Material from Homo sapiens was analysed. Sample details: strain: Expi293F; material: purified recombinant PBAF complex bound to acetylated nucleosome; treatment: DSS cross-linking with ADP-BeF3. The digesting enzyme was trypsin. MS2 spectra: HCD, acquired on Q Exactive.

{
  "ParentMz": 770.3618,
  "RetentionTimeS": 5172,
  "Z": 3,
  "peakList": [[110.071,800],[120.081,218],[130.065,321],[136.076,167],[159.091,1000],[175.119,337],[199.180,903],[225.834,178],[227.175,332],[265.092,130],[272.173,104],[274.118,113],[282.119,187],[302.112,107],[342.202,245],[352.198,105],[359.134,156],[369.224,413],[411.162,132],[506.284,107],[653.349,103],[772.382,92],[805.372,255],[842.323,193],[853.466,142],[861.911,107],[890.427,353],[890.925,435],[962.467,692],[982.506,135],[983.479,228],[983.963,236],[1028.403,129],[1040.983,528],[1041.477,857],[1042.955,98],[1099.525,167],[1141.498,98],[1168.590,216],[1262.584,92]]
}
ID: SH(+57.02)EGTSGEWIWESLFHPPR (prob. 45%); alternatively (+57.02)-SHEGTSGEWIWESLFHPPR (prob. 25%); alternatively something else (prob. 30%)
The peaks do not settle the modification site.
Neutral mass: 2308.064 Da
Ion assignments (first sequence): 175.119 [y(1) +R], 272.173 [y(2) +P], 369.224 [y(3) +P], 506.284 [y(4) +H], 653.349 [y(5) +F], 853.466 [y(7) +SL], 982.506 [y(8) +E], 1168.590 [y(9) +W], 282.119 [b(2) +SH(+57.02)], 411.162 [b(3) +E], 842.323 [b(8)], 1028.403 [b(9) +W], 1141.498 [b(10) +I], 352.198 [y(3)-NH3], 861.911 [y(14)-H2O²⁺], 110.071 [imm. H], 120.081 [imm. F], 159.091 [imm. W]